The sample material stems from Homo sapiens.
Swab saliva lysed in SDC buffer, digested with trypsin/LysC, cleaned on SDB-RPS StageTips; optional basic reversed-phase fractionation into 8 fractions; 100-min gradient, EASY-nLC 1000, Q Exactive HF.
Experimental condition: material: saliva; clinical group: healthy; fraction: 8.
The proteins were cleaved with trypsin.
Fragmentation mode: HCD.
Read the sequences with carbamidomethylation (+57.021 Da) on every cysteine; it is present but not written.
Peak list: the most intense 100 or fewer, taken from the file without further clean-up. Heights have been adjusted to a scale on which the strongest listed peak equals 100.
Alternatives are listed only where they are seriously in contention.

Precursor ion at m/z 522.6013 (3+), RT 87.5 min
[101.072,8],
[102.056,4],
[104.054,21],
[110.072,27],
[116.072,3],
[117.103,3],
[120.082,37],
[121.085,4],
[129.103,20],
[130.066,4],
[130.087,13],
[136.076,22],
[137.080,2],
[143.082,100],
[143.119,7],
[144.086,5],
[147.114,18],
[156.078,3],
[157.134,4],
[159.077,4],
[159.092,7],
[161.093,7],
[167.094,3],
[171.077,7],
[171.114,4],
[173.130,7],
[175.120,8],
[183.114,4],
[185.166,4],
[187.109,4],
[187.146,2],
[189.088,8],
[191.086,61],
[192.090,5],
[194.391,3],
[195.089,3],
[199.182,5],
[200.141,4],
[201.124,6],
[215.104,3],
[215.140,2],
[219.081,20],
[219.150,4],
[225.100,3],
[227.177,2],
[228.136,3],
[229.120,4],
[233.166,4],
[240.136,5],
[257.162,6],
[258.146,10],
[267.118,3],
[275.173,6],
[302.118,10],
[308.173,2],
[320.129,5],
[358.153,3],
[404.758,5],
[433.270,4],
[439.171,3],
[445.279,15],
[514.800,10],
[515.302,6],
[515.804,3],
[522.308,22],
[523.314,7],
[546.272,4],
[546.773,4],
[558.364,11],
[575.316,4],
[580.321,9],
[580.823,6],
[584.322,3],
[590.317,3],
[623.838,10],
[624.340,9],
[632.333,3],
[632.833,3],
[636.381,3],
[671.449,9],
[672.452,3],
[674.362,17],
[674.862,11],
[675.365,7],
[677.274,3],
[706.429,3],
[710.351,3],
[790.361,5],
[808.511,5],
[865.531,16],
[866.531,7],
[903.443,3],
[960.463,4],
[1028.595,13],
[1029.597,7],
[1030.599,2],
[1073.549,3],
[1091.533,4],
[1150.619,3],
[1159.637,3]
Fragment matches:
101.072 Imm-Q
104.054 Imm-M
110.072 Imm-H
129.103 y1-H2O+
130.087 y1-NH3+
136.076 Imm-Y
137.080 Imm-Y M+1
143.119 int LG-CO
147.114 y1+
161.093 int TS-CO
167.094 int GH-CO
171.077 int TS-H2O
171.114 int LG
189.088 int TS
191.086 a2+
192.090 a2+ M+1
195.089 int GH
199.182 int LL-CO
219.081 b2+
227.177 int LL
257.162 y2-H2O+
258.146 y2-NH3+
275.173 y2+
302.118 b3-H2O+
308.173 int GHL
320.129 b3+
358.153 int YGH
404.758 y7++
433.270 y8++
439.171 b8-H2O++
445.279 y4+
514.800 y9++
515.302 y9++ M+1
515.804 y9++ M+2
558.364 y5+
580.321 y10++
580.823 y10++ M+1
623.838 y11++
624.340 y11++ M+1
671.449 y6+
672.452 y6+ M+1
674.362 y12++
674.862 y12++ M+1
675.365 y12++ M+2
710.351 b13++
808.511 y7+
865.531 y8+
866.531 y8+ M+1
1028.595 y9+
1029.597 y9+ M+1
1030.599 y9+ M+2
1159.637 y10+
Sequence: SMTSMYGHLLGLQK (prob. 0.99)
Modifications: none | Backbone bonds with an ion: 11 of 13 | Species: Homo sapiens | Measured neutral mass: 1564.782 Da